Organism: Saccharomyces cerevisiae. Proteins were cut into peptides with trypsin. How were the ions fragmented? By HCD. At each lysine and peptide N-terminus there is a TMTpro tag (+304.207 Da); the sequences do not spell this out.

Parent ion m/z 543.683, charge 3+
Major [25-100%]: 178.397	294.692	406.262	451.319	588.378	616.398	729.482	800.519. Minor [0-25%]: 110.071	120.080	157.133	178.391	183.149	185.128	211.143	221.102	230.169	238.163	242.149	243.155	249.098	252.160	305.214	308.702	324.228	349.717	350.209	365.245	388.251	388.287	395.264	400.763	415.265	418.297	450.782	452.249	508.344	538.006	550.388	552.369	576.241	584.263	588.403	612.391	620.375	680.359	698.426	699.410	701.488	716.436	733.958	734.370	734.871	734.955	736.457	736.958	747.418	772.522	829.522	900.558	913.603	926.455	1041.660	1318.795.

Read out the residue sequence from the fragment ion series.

A precursor at m/z 543.683 with charge 3+ means a neutral mass of 1628.027 Da.

y ions in order from the C-terminus, measured from water plus a proton (19.018):
y1 451.319: +432.301 = K(+304.21)
y2 588.378: +137.059 = H
y3 716.436: +128.058 = Q
y4 829.522: +113.086 = L/I
y5 900.558: +71.036 = A
Taking the last y ion from MH+ leaves 728.48 = residues not identified by this step

b series, N-terminal residue first, counted from a proton (1.007):
b1 406.262: +405.255 = T with the terminal +304.21
b3 616.398: +210.136 = a mass that would fit L/I + P
b4 729.482: +113.084 = L/I
b5 800.519: +71.037 = A
b6 913.603: +113.084 = L/I
b7 1041.660: +128.057 = Q
Whole peptide (MH+, less water) minus the last b ion: 569.36 = a mass that would fit H + K(+304.21)

So far the sequence reads T<gap 210.136>LALQHK, with masses in place of the unread parts. L stands for leucine or isoleucine, which have the same mass.

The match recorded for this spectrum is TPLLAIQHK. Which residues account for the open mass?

- PL: calculated 210.137, observed 210.136
Peptide mass: 1628.027 Da (calculated).

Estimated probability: 99%
Fragment matches: y1 = 451.319, b3 = 616.398, b5 = 800.519, y2 = 588.378, b4 = 729.482, b1 = 406.262, y2^2 = 294.692, y3-NH3^2 = 350.209, b6 = 913.603, y3-NH3 = 699.410, y3 = 716.436, tag ion = 305.214, imm. H = 110.071, y3-H2O = 698.426, b7 = 1041.660, y8^2 = 612.391, y4 = 829.522, y5^2 = 450.782, y5 = 900.558, int(PLLA) = 395.264, int(PLL) = 324.228, precursor-NH3^3 = 538.006, y4^2 = 415.265, a5 = 772.522, int(LA-CO) = 157.133, a4 = 701.488, int(PL) = 211.143, int(PL-CO) = 183.149, int(IQ) = 242.149, a3 = 588.403, int(LA) = 185.128